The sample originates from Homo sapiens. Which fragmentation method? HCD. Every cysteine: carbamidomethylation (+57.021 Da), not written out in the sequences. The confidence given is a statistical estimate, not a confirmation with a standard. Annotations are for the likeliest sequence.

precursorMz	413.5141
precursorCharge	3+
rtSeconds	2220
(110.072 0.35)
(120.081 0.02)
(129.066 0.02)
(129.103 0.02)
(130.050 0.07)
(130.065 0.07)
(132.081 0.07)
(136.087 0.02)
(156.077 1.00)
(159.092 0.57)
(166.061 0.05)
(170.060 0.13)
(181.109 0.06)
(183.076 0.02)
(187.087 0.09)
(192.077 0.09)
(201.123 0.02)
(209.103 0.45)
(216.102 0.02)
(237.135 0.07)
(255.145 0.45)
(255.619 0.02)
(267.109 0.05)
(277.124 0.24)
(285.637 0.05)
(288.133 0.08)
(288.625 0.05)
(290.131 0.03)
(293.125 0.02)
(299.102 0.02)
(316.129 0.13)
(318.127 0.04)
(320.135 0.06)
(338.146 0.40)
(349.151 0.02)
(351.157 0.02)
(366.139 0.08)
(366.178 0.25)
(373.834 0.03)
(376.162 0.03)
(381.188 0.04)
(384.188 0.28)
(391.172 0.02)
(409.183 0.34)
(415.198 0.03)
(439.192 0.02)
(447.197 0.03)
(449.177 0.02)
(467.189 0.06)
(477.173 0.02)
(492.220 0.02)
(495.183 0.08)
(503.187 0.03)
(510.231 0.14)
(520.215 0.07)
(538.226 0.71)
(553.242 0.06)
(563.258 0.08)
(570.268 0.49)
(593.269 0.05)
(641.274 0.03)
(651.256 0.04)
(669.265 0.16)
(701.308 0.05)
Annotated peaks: 110.072 is Imm-H, 156.077 is y1, 159.092 is Imm-W, 181.109 is a2, 209.103 is b2, 237.135 is y2-H2O, 255.145 is y2, 267.109 is HE internal, 285.637 is y4 2+, 288.133 is WE-CO internal, 290.131 is MW-CO internal, 316.129 is WE internal, 318.127 is MW internal, 320.135 is b3-H2O, 338.146 is b3, 351.157 is y5 2+, 366.178 is y3-H2O, 381.188 is a4, 384.188 is y3, 391.172 is b4-H2O, 409.183 is b4, 415.198 is WEV internal, 467.189 is HEAE internal, 510.231 is a5, 520.215 is b5-H2O, 538.226 is b5, 570.268 is y4, 641.274 is a6, 651.256 is b6-H2O, 669.265 is b6, 701.308 is y5
Match: AHEAEMWEVH (0.99)
PTMs: none; Theoretical neutral mass: 1237.5186 Da; Bond coverage: 8 of 9; Protein match: Nucleoporin Nup43 (NUP43, Q8NFH3); Neutral mass: 1237.520 Da